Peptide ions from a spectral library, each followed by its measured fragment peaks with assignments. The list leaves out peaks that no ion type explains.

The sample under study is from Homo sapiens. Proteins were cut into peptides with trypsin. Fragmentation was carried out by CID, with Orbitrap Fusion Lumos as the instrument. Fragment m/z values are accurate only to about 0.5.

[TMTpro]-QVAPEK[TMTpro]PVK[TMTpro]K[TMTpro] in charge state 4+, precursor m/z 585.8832
451.31	3	y1
532.35	8	b2
540.38	22	y4^2
603.57	19	b3
679.67	10	b7^2
729.39	100	b8^2
829.50	5	b5
869.53	8	y7^2
Assignment confidence: very strong